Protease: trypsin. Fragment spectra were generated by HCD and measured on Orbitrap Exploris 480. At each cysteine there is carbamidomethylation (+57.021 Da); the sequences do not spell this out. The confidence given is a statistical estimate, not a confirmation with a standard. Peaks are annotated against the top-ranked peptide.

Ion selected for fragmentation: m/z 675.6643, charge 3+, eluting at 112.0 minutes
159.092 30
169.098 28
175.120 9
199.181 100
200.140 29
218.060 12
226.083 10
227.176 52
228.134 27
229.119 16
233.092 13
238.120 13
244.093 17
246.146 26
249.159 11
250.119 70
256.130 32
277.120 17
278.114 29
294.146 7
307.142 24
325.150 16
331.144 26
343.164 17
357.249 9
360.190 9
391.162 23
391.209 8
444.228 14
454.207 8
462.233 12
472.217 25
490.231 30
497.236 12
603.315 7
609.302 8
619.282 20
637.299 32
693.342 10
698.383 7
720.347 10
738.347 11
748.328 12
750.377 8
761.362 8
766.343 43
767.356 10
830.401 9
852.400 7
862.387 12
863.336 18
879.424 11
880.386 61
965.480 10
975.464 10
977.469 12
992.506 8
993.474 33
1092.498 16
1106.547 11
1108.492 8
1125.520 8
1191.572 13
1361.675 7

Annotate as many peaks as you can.
250.119 a(2), 278.114 b(2), 307.142 y(2), 693.342 y(5), 761.362 y(12)++, 830.401 y(6), 977.469 y(7), 1092.498 y(8), 1191.572 y(9), 1361.675 y(11)

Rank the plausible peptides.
{"NYILCGIVDFHCLLCK": "99%"}

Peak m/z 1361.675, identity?
Ion: y(11). m/z: 1361.675. Corresponds to the last 11 residues (GIVDFHCLLCK), charge 1+.

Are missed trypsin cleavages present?
Zero.